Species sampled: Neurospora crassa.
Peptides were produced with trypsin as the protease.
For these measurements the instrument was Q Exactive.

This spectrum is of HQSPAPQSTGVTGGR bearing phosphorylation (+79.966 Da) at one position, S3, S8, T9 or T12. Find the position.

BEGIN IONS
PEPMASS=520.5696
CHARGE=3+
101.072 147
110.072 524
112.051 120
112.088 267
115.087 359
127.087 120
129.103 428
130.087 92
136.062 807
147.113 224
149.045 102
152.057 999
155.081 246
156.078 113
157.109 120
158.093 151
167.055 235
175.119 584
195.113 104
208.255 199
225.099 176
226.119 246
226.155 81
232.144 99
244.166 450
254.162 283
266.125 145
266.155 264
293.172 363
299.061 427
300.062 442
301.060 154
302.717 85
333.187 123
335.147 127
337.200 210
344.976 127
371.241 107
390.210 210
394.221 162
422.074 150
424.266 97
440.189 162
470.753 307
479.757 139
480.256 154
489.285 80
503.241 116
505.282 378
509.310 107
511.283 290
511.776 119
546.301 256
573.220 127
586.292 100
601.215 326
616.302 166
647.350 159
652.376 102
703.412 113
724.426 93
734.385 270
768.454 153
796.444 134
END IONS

The site is S3, that is, HQS(+79.97)PAPQSTGVTGGR. Placement on S3 fits y10 2+ at 480.256, b5 at 601.215 and y8 at 734.385; placement on S8 does not. The evidence from b5 at 601.215, y7 at 647.350 and y8 at 734.385 fits S3 and not T9. Ion(s) y6 at 546.301, b5 at 601.215 and y8 at 734.385: match for S3, no match for T12.

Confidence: very strong
Explained peaks:
175.119 → y1
232.144 → y2
390.210 → y4
489.285 → y5
546.301 → y6
647.350 → y7
734.385 → y8
480.256 → y10 2+
266.125 → b2
601.215 → b5
157.109 → y1-H2O
158.093 → y1-NH3
335.147 → b3-H3PO4
503.241 → b5-H3PO4
573.220 → a5
101.072 → Q immonium
110.072 → H immonium
112.088 → R-NH3 immonium